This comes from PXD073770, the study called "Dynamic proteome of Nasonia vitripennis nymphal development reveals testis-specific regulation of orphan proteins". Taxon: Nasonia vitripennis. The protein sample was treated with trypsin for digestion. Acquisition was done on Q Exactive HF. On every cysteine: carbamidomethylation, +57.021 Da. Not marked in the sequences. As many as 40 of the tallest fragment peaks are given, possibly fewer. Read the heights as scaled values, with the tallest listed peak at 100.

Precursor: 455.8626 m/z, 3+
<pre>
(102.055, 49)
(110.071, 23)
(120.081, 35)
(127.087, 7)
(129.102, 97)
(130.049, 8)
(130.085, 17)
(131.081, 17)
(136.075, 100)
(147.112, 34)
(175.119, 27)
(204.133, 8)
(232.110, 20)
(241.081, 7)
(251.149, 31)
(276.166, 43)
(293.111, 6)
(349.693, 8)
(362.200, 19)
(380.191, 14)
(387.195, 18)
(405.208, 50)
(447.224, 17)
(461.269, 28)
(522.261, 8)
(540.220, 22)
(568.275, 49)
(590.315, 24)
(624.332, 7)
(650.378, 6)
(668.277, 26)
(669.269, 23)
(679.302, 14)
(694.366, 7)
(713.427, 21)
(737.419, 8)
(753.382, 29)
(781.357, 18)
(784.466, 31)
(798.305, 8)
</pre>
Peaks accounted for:
| m/z | ion |
|---|---|
| 175.119 | y1 +R |
| 276.166 | y2 +T |
| 405.208 | y3 +E |
| 568.275 | y4 +Y |
| 251.149 | b2 +IH |
| 380.191 | b3 +E |
| 540.220 | b4 +C |
| 669.269 | b5 +E |
| 798.305 | b6 +E |
| 387.195 | y3-18 |
| 679.302 | y5-18 |
| 293.111 | int(EY) |
| 102.055 | E immonium |
| 110.071 | H immonium |
| 136.075 | Y immonium |
First choice: IHECEEYETR
Probability correct: 99%
Next best: none
Monoisotopic mass: 1364.5667 Da
Protein match: Uncharacterized protein (100118565, A0A7M6UW47)
Measured neutral mass: 1364.566 Da
Order not shown by the fragments: I1-H2